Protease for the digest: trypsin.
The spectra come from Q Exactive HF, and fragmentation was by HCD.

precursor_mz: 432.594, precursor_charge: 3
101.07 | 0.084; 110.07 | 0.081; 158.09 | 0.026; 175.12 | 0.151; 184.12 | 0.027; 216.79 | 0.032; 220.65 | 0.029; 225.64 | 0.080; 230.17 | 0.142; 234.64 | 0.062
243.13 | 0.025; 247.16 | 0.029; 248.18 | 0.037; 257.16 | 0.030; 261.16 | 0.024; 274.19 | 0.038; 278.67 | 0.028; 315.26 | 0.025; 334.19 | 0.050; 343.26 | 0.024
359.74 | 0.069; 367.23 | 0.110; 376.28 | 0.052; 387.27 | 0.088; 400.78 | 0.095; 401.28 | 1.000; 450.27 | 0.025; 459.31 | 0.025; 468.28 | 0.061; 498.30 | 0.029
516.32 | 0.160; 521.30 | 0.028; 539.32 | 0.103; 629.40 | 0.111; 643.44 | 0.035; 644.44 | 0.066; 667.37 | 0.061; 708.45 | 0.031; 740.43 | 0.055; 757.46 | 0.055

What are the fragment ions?
Imm-Q at 101.07, Imm-H at 110.07, y1-NH3+ at 158.09, y1+ at 175.12, b1++ at 184.12, b2-H2O++ at 225.64, intact tag at 230.17, b2++ at 234.64, int IE at 243.13, y2-NH3+ at 257.16, b3-H2O++ at 261.16, y2+ at 274.19, b4++ at 334.19, b1+ at 367.23, y3+ at 387.27, b2-H2O+ at 450.27, b2+ at 468.28, y4-H2O+ at 498.30, y4+ at 516.32, b3-H2O+ at 521.30, b3+ at 539.32, y5+ at 629.40, b4+ at 667.37, y6-NH3+ at 740.43, y6+ at 757.46

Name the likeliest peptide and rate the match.
#1 (tmt)-HTAQIEIVR	99%

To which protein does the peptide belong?
Inositol 1,4,5-trisphosphate-gated calcium channel ITPR1 (Itpr1, P29994), residues 2192 to 2200 (shared; other genes: 1).

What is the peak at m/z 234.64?
At m/z 234.64: b2++, corresponding to the first 2 residues (HT), charge 2+.

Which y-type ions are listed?
y1, y2, y3, y4, y5 and y6.

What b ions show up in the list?
b1, b2, b3 and b4.